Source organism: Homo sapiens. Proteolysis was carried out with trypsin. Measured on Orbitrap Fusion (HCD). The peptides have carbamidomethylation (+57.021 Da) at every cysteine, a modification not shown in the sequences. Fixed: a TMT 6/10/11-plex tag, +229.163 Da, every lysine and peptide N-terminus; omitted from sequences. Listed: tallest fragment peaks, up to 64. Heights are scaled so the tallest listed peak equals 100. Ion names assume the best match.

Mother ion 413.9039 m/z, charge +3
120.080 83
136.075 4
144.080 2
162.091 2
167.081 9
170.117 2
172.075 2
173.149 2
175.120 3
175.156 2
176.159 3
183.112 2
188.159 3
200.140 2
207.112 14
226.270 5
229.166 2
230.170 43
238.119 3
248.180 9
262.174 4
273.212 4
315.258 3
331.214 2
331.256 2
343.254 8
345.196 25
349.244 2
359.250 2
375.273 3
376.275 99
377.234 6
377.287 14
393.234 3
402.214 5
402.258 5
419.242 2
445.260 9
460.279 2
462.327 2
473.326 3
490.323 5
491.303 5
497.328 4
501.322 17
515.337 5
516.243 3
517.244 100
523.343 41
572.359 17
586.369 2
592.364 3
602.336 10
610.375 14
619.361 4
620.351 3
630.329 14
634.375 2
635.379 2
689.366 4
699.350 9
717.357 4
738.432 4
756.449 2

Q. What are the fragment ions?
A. 376.28 = y1 +K, 523.34 = y2 +F, 262.17 = y2++, 610.38 = y3 +S, 345.20 = b1 +N(deam), 402.21 = b2 +G, 517.24 = b3 +D, 630.33 = b4 +L, 717.36 = b5 +S, 359.25 = y1-NH3, 592.36 = y3-H2O, 699.35 = b5-H2O, 602.34 = a4, 689.37 = a5, 620.35 = precursor++, 120.08 = Imm-F, 230.17 = tag ion

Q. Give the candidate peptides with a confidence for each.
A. N(deam)GDLSFK
Confidence: 0.99